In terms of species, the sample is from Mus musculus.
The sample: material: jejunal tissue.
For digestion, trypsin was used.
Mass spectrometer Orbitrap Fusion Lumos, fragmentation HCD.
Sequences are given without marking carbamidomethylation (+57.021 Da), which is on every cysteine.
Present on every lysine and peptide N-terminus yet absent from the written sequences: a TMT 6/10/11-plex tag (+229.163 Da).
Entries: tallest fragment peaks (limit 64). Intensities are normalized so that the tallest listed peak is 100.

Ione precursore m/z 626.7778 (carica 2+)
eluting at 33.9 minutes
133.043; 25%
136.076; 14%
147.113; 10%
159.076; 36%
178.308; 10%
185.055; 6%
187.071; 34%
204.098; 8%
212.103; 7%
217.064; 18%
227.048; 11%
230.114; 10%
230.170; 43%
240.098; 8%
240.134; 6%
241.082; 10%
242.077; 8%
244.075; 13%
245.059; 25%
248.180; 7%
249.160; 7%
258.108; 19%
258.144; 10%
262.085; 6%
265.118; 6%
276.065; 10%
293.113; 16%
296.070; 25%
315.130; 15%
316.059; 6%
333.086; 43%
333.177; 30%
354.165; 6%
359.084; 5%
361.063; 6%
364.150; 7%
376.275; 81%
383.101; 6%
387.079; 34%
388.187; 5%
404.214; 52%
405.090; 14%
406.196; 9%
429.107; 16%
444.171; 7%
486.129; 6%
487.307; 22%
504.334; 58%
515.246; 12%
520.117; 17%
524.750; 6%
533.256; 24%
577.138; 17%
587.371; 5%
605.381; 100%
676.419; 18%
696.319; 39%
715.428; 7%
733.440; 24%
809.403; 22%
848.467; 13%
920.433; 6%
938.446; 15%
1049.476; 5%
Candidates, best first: unassigned